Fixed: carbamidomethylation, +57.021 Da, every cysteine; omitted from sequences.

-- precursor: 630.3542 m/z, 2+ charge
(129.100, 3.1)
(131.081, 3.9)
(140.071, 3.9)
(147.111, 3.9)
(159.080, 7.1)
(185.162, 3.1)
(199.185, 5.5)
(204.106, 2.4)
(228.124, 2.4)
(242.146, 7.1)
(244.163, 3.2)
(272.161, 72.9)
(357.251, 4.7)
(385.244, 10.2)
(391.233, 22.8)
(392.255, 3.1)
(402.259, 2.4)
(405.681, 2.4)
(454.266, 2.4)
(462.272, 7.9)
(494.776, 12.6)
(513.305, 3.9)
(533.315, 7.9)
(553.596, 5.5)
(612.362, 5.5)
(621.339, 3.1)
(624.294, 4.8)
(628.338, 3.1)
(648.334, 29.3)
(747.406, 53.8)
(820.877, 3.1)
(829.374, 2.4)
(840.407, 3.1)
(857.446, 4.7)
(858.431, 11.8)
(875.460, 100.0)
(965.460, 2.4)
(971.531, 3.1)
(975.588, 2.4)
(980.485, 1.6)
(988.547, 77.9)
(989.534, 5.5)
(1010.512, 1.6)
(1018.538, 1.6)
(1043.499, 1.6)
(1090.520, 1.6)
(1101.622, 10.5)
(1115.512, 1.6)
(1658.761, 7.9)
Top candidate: SAIIQVDAAPFK (99%)
PTMs: none; Calculated monoisotopic mass: 1258.6921 Da; Precursor error: +1.4 ppm; Share of listed intensity explained: 83%; Observed mass: 1258.694 Da; Stretches of unproven order: S1-A2, P10-F11
Fragment assignments:
y1 +K 147.111
y3 +PF 391.233
y4 +A 462.272
y5 +A 533.315
y6 +D 648.334
y7 +V 747.406
y8 +Q 875.460
y9 +I 988.547
y9^2 494.776
y10 +I 1101.622
b3 +SAI 272.161
b4 +I 385.244
b5 +Q 513.305
b6 +V 612.362
y8-18 857.446
y8-17 858.431
y9-17 971.531
a2 131.081
a3 244.163
a4 357.251
prec-18^2 621.339

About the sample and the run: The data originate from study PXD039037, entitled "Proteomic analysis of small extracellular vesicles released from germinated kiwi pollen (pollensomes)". Species: Actinidia chinensis. Sample conditions: material: extracellular vesicles from pollen; treatment: germinated pollen; medium: germination medium (10% sucrose, boric acid, calcium nitrate). Cleaved with trypsin. The peptides were measured on TripleTOF 6600.